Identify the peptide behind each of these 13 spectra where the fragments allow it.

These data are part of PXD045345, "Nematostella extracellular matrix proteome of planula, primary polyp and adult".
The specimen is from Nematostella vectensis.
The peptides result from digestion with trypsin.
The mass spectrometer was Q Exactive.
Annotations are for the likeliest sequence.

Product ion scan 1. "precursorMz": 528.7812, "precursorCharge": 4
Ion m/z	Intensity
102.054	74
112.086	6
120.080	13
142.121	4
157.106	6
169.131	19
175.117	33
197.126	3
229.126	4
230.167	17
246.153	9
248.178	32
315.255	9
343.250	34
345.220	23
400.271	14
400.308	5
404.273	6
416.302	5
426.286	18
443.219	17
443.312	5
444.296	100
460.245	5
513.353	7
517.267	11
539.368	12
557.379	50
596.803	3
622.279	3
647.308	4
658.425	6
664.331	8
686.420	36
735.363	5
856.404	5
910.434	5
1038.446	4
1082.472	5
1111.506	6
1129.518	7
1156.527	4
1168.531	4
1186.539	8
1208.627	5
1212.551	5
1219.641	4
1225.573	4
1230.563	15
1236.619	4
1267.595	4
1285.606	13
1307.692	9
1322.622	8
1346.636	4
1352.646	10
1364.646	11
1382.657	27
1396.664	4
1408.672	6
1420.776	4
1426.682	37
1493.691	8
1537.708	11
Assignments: none made
Hits: not identified

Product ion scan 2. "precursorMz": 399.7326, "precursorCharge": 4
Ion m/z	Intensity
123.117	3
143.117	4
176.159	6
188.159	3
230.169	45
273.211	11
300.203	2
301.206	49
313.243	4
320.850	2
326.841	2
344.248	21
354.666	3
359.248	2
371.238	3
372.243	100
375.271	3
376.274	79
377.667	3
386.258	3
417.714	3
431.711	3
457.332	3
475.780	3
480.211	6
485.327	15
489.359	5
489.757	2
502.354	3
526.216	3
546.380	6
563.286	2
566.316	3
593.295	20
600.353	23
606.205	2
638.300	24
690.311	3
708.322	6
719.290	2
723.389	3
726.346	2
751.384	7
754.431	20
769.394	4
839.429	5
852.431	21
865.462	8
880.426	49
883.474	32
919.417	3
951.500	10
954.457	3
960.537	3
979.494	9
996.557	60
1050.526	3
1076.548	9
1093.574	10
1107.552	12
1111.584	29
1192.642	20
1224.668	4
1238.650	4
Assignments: 376.274 -> y1 | 489.359 -> y2 | 546.380 -> y3 | 883.474 -> y6 | 996.557 -> y7 | 1111.584 -> y8 | 1224.668 -> y9 | 301.206 -> b1 | 372.243 -> b2 | 485.327 -> b3 | 600.353 -> b4 | 880.426 -> b6 | 979.494 -> b7 | 1050.526 -> b8 | 1107.552 -> b9 | 359.248 -> y1-17 | 865.462 -> y6-18 | 1093.574 -> y8-18 | 273.211 -> a1 | 344.248 -> a2 | 457.332 -> a3 | 852.431 -> a6 | 951.500 -> a7 | 230.169 -> tag ion
Hits:
  (tmt)-AALDLEVAGIK(tmt) and a calcium ion in place of two protons (+37.947 Da), position not fixed by the fragments, probability 90%

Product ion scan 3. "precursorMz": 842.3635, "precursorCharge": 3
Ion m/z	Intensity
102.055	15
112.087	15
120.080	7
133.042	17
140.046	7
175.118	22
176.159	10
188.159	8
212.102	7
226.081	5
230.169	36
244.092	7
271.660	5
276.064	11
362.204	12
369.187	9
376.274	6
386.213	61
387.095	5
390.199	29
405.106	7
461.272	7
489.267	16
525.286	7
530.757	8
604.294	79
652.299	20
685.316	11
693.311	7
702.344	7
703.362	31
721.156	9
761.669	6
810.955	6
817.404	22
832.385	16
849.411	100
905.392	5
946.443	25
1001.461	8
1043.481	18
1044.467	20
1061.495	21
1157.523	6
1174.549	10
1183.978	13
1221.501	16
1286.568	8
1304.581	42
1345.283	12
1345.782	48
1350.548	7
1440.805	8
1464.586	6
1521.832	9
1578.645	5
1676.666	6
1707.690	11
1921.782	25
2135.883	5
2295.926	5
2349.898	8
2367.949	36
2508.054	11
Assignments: 175.118 -> y1 | 386.213 -> y4 | 271.660 -> y5(2+) | 702.344 -> y6 | 849.411 -> y7 | 530.757 -> y9(2+) | 1174.549 -> y10 | 652.299 -> y11(2+) | 1578.645 -> y13 | 1707.690 -> y14 | 390.199 -> b1 | 489.267 -> b2 | 604.294 -> b3 | 703.362 -> b4 | 817.404 -> b5 | 946.443 -> b6 | 1221.501 -> b8 | 1350.548 -> b9 | 1464.586 -> b10 | 369.187 -> y4-17 | 525.286 -> y5-17 | 685.316 -> y6-17 | 832.385 -> y7-17 | 1043.481 -> y9-17 | 1157.523 -> y10-17 | 1286.568 -> y11-17 | 362.204 -> a1 | 461.272 -> a2 | 212.102 -> int. NP | 226.081 -> int. NE-18 | 244.092 -> int. NE | 276.064 -> int. C(cam)D | 387.095 -> int. EC(cam)D-18 | 405.106 -> int. EC(cam)D | 102.055 -> imm. E | 112.087 -> imm. R-17 | 120.080 -> imm. F | 133.042 -> imm. C(cam) | 230.169 -> tag ion
Hits:
  (tmt)-C(cam)VDVNEC(cam)DENPNFC(cam)RPGGR at M+1, probability 85%

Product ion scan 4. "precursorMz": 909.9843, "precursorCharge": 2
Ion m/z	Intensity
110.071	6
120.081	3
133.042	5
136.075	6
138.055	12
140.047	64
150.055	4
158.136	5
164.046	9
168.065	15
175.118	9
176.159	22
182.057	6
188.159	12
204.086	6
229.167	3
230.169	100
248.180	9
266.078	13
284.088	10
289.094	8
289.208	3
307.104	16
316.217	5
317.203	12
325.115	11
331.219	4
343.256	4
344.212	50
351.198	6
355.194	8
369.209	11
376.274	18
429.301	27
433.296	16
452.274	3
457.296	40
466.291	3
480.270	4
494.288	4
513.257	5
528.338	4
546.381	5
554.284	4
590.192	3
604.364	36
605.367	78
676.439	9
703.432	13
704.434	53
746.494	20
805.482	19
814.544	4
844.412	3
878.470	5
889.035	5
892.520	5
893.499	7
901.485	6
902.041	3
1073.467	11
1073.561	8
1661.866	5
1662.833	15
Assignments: 376.274 -> y1 | 433.296 -> y2 | 546.381 -> y3 | 746.494 -> y5 | 317.203 -> b1 | 480.270 -> b2 | 844.412 -> b6 | 1073.467 -> b9 | 289.208 -> a1 | 452.274 -> a2 | 901.485 -> p-17(2+) | 136.075 -> imm. Y | 230.169 -> tag ion
Hits:
  (tmt)-SYGSGYGGN(deam)SLLGK(tmt), probability 70%

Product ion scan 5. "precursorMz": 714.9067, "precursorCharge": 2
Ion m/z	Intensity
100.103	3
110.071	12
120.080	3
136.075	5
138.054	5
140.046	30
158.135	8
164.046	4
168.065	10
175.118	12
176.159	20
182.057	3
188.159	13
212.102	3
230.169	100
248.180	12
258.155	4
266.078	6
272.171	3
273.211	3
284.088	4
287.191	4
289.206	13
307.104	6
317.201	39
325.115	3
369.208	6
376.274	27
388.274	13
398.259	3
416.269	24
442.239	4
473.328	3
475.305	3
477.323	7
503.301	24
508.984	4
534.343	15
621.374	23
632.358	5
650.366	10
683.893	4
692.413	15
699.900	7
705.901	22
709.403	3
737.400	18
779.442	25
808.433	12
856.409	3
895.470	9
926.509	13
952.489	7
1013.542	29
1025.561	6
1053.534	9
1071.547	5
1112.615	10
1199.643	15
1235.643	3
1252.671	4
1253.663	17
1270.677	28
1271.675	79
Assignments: 376.274 -> y1 | 477.323 -> y2 | 534.343 -> y3 | 621.374 -> y4 | 692.413 -> y5 | 779.442 -> y6 | 926.509 -> y7 | 1013.542 -> y8 | 1112.615 -> y9 | 317.201 -> b1 | 416.269 -> b2 | 503.301 -> b3 | 650.366 -> b4 | 737.400 -> b5 | 808.433 -> b6 | 895.470 -> b7 | 952.489 -> b8 | 1053.534 -> b9 | 398.259 -> b2-18 | 632.358 -> b4-18 | 289.206 -> a1 | 388.274 -> a2 | 475.305 -> a3 | 709.403 -> a5 | 705.901 -> p-18(2+) | 120.080 -> imm. F | 230.169 -> tag ion
Hits:
  (tmt)-SVSFSASGTK(tmt), probability 99%

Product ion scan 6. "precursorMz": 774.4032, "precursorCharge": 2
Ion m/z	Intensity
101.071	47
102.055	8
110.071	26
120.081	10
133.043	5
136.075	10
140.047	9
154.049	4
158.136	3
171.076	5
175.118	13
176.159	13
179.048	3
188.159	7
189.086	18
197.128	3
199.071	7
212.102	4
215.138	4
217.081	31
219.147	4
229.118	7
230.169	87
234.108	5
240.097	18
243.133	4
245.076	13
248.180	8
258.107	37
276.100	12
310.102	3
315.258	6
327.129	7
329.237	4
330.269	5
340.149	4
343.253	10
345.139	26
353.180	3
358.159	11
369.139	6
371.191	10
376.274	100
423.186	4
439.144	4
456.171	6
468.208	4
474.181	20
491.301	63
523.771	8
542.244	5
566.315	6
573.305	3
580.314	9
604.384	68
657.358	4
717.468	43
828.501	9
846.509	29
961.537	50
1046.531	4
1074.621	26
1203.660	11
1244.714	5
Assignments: 376.274 -> y1 | 491.301 -> y2 | 604.384 -> y3 | 717.468 -> y4 | 846.509 -> y5 | 961.537 -> y6 | 1074.621 -> y7 | 1203.660 -> y8 | 217.081 -> b2 | 345.139 -> b3 | 474.181 -> b4 | 828.501 -> y5-18 | 657.358 -> y9-18(2+) | 199.071 -> b2-18 | 327.129 -> b3-18 | 456.171 -> b4-18 | 189.086 -> a2 | 215.138 -> int. EL-28 | 229.118 -> int. LD | 240.097 -> int. EQ-18 | 243.133 -> int. EL | 245.076 -> int. DE | 258.107 -> int. EQ | 340.149 -> int. ELD-18 | 353.180 -> int. QEL-18 | 358.159 -> int. ELD | 371.191 -> int. QEL | 101.071 -> imm. Q | 102.055 -> imm. E | 230.169 -> tag ion
Hits:
  SEQELDELLDK(tmt), probability 99%

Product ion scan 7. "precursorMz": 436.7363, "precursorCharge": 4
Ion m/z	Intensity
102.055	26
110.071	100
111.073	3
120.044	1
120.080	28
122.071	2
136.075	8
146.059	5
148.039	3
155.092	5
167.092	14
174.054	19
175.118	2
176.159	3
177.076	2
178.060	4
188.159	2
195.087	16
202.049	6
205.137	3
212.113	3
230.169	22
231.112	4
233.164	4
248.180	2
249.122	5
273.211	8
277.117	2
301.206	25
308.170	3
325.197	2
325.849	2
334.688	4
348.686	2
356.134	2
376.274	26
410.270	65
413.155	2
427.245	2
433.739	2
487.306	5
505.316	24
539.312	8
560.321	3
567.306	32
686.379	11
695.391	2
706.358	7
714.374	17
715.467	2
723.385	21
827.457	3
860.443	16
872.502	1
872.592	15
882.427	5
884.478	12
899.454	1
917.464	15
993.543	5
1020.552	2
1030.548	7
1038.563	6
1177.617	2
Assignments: 376.274 -> y1 | 505.316 -> y2 | 723.385 -> y3 | 860.443 -> y4 | 917.464 -> y5 | 1030.548 -> y6 | 1177.617 -> y7 | 301.206 -> b1 | 567.306 -> b3 | 714.374 -> b4 | 827.457 -> b5 | 884.478 -> b6 | 487.306 -> y2-18 | 706.358 -> y3-17 | 899.454 -> y5-18 | 348.686 -> b4-18(2+) | 433.739 -> b6-18(2+) | 273.211 -> a1 | 410.270 -> a2 | 539.312 -> a3 | 686.379 -> a4 | 167.092 -> int. GH-28 | 195.087 -> int. GH | 249.122 -> int. EF-28 | 277.117 -> int. EF | 308.170 -> int. LGH | 356.134 -> int. HW(diox) | 413.155 -> int. GHW(diox) | 102.055 -> imm. E | 110.071 -> imm. H | 120.080 -> imm. F | 230.169 -> tag ion | 111.073 -> imm. H+i
Hits:
  (tmt)-AHEFLGHW(diox)EK(tmt), probability 90%

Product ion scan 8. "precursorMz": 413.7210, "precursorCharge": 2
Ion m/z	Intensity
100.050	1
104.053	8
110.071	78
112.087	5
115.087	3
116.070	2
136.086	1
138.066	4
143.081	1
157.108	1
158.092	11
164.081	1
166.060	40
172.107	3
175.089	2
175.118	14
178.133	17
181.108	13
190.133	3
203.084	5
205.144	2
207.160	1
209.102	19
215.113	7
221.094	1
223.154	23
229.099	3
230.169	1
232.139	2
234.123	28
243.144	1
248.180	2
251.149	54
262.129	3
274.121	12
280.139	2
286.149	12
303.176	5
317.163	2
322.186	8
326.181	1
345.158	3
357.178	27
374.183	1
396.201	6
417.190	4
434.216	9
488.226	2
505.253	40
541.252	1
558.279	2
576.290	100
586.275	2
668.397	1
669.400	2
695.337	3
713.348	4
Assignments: 175.118 -> y1 | 232.139 -> y2 | 303.176 -> y3 | 434.216 -> y4 | 505.253 -> y5 | 576.290 -> y6 | 713.348 -> y7 | 357.178 -> y7(2+) | 251.149 -> b2 | 322.186 -> b3 | 157.108 -> y1-18 | 158.092 -> y1-17 | 215.113 -> y2-17 | 286.149 -> y3-17 | 417.190 -> y4-17 | 488.226 -> y5-17 | 223.154 -> a2 | 115.087 -> int. AA-28 | 143.081 -> int. AA | 175.089 -> int. AM-28 | 181.108 -> int. HA-28 | 203.084 -> int. AM | 209.102 -> int. HA | 274.121 -> int. AAM | 280.139 -> int. HAA | 345.158 -> int. AAMA | 104.053 -> imm. M | 110.071 -> imm. H | 112.087 -> imm. R-17
Hits:
  LHAAMAGR, probability 99%

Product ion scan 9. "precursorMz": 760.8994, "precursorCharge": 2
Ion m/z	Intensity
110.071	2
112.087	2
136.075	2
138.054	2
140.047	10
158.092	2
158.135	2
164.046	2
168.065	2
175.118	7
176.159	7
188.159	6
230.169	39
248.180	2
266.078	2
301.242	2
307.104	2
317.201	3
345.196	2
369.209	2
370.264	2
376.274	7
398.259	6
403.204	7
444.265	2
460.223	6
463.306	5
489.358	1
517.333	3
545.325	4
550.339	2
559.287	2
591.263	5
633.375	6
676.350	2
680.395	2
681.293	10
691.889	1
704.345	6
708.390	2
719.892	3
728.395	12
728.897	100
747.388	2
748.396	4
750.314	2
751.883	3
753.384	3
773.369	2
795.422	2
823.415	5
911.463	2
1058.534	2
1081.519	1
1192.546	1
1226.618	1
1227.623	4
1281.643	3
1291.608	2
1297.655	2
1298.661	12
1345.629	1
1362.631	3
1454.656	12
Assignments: 376.274 -> y1 | 463.306 -> y2 | 550.339 -> y3 | 398.259 -> b2 | 545.325 -> b3 | 708.390 -> b4 | 823.415 -> b5 | 633.375 -> y4-64 | 748.396 -> y5-64 | 911.463 -> y6-64 | 1058.534 -> y7-64 | 370.264 -> a2 | 517.333 -> a3 | 680.395 -> a4 | 795.422 -> a5 | 728.395 -> p-64(2+) | 751.883 -> p-17(2+) | 136.075 -> imm. Y | 230.169 -> tag ion | 728.897 -> p-64(2+)+i
Hits:
  (tmt)-PAFYDM(ox)SSK(tmt) at M+1, probability 90%

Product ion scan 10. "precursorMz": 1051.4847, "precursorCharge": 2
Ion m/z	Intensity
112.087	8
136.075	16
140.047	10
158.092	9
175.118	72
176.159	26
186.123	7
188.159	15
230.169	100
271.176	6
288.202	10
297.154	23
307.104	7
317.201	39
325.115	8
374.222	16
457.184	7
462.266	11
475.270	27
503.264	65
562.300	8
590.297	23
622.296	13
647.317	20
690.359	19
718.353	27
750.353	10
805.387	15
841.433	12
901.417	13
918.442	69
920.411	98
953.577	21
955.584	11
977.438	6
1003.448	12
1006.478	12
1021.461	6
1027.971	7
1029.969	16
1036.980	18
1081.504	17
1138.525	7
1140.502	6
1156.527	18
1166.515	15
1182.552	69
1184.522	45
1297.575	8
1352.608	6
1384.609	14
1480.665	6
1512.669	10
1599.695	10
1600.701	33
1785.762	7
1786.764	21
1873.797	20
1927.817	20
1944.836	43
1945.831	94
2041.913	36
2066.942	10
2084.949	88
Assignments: 175.118 -> y1 | 288.202 -> y2 | 462.266 -> y4 | 622.296 -> y5 | 750.353 -> y6 | 918.442 -> y8 | 1081.504 -> y9 | 1182.552 -> y10 | 1297.575 -> y11 | 1384.609 -> y12 | 1512.669 -> y14 | 1599.695 -> y15 | 1785.762 -> y17 | 317.201 -> b1 | 374.222 -> b2 | 503.264 -> b3 | 590.297 -> b4 | 647.317 -> b5 | 718.353 -> b6 | 805.387 -> b7 | 920.411 -> b8 | 1021.461 -> b9 | 1184.522 -> b10 | 1352.608 -> b12 | 1480.665 -> b13 | 158.092 -> y1-17 | 271.176 -> y2-17 | 901.417 -> y8-17 | 1003.448 -> b9-18 | 1166.515 -> b10-18 | 475.270 -> a3 | 562.300 -> a4 | 690.359 -> a6 | 1156.527 -> a10 | 297.154 -> int. PAQ | 457.184 -> int. PAQC(cam) | 112.087 -> imm. R-17 | 136.075 -> imm. Y | 230.169 -> tag ion
Hits:
  (tmt)-SGESGASDTYPAQC(cam)SSLR, probability 99%

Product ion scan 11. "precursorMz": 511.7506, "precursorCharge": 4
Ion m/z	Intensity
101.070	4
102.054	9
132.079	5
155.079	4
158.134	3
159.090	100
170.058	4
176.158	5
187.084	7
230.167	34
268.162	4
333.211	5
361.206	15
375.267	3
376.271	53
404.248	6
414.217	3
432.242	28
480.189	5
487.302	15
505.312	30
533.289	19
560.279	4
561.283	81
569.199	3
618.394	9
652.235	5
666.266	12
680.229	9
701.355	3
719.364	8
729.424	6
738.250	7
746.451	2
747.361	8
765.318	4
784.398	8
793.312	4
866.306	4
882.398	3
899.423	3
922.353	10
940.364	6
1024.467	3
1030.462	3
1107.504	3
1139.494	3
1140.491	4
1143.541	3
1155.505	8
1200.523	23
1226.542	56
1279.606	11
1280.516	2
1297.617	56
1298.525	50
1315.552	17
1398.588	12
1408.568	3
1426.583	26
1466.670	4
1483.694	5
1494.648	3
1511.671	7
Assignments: 376.271 -> y1 | 505.312 -> y2 | 618.394 -> y3 | 746.451 -> y4 | 899.423 -> y5 | 1030.462 -> y6 | 1143.541 -> y7 | 1297.617 -> y9 | 1483.694 -> y10 | 361.206 -> b1 | 432.242 -> b2 | 561.283 -> b3 | 747.361 -> b4 | 1298.525 -> b9 | 1426.583 -> b10 | 487.302 -> y2-18 | 729.424 -> y4-17 | 882.398 -> y5-17 | 1279.606 -> y9-18 | 1466.670 -> y10-17 | 1280.516 -> b9-18 | 1408.568 -> b10-18 | 333.211 -> a1 | 404.248 -> a2 | 533.289 -> a3 | 719.364 -> a4 | 1398.588 -> a10 | 155.079 -> int. PG | 268.162 -> int. PGL | 680.229 -> int. PGLMD(ca)Q | 101.070 -> imm. Q | 102.054 -> imm. E | 159.090 -> imm. W | 230.167 -> tag ion
Hits:
  (tmt)-MAEWPGLMDQLEK(tmt) with a calcium ion in place of two protons (+37.947 Da) (unlocalised), probability 90%

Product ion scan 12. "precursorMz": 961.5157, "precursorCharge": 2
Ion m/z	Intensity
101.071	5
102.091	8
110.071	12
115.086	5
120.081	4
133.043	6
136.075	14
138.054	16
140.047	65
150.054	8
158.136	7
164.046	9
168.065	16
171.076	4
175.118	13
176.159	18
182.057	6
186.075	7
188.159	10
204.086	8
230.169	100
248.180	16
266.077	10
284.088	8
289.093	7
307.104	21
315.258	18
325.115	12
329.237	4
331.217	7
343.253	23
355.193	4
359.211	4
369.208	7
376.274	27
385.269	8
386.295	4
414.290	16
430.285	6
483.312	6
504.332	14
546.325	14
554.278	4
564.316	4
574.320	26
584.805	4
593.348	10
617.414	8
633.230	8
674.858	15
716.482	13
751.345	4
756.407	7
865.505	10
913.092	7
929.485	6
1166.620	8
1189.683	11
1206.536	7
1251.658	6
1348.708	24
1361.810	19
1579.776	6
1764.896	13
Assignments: 376.274 -> y1 | 504.332 -> y2 | 617.414 -> y3 | 716.482 -> y4 | 1251.658 -> y8 | 1348.708 -> y9 | 674.858 -> y9(2+) | 1579.776 -> y11 | 343.253 -> b1 | 414.290 -> b2 | 574.320 -> b3 | 1206.536 -> b8 | 315.258 -> a1 | 386.295 -> a2 | 546.325 -> a3 | 633.230 -> int. PPC(cam)YD | 101.071 -> imm. Q | 133.043 -> imm. C(cam) | 136.075 -> imm. Y | 230.169 -> tag ion
Hits:
  (tmt)-IAC(cam)PPC(cam)YDVIQK(tmt), probability 99%

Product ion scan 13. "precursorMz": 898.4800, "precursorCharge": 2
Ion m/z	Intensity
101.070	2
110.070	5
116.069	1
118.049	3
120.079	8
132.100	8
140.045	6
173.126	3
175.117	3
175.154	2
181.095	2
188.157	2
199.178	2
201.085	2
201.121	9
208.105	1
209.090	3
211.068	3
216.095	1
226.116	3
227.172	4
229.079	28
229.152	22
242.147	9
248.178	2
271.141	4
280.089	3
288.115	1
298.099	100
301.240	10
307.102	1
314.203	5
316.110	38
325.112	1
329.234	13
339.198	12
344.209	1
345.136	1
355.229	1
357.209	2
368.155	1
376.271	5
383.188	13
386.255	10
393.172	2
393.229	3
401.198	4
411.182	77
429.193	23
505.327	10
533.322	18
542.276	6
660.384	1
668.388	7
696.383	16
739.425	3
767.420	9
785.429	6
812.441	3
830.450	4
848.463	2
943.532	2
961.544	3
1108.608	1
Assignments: 116.069 -> y1 | 393.229 -> b1 | 660.384 -> b4 | 848.463 -> b6 | 961.544 -> b7 | 1108.608 -> b8 | 226.116 -> y2-18 | 830.450 -> b6-18 | 943.532 -> b7-18 | 101.070 -> imm. Q | 120.079 -> imm. F
Hits:
  (tmt)-YPVASTLFVTNEQP at M+1, probability 80%